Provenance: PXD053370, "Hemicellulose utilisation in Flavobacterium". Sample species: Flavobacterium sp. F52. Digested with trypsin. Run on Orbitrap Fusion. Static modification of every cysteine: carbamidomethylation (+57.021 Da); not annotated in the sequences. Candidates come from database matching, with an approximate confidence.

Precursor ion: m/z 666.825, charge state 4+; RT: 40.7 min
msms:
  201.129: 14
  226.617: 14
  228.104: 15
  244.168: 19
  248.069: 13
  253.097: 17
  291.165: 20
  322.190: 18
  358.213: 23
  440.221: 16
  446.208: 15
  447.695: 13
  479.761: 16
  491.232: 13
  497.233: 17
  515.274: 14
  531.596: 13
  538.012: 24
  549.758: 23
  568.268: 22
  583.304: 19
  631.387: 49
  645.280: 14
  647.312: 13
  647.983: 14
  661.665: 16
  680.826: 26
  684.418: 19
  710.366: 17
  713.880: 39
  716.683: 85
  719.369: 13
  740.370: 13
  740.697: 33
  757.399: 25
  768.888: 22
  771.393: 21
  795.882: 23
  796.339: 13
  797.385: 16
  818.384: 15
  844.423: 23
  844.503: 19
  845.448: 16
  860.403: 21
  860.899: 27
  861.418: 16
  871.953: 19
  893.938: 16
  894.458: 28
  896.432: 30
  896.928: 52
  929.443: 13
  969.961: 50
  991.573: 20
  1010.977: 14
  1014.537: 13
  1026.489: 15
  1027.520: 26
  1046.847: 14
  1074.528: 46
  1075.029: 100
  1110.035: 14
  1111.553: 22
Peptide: VVSCAPLFAEVMHMVHHNNSISGK (confidence 90%)
Formula: C115H182N34O33S3; Intensity explained: 21%; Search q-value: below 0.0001
Assigned peaks: 716.683 y19+++, 1074.528 b10, 860.899 y15++ 13C, 680.826 y12++, 795.882 y14++, 860.403 y15++, 291.165 y3, 446.208 b4, 1110.035 y20++, 719.369 y7, 740.370 y20+++